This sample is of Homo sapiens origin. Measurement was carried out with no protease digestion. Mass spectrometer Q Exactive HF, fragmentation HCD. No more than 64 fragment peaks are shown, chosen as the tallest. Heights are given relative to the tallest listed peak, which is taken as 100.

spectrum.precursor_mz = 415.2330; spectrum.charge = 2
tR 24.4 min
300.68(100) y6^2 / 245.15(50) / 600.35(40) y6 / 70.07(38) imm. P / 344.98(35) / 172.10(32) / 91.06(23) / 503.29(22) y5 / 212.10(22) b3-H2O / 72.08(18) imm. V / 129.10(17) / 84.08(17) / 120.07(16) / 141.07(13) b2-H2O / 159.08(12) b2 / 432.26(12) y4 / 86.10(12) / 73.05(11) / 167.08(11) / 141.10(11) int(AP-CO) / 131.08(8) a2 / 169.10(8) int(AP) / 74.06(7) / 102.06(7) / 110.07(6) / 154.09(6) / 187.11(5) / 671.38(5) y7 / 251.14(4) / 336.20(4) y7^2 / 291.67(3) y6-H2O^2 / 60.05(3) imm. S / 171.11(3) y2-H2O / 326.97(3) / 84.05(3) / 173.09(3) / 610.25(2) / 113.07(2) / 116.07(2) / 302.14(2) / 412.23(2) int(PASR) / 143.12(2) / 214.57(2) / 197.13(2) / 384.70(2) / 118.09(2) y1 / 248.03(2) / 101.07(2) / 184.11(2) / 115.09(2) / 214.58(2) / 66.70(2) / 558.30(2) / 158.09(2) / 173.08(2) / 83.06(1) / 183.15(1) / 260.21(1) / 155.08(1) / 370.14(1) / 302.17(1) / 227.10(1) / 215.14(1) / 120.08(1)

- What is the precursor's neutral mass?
  Take the m/z, subtract 1.00728, multiply what remains by 2, and you get 828.451 Da.

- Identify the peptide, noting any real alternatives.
  1. ASAPASRAV - 99%

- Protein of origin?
  AT-rich interactive domain-containing protein 2 (ARID2, Q68CP9), residues 496 to 504.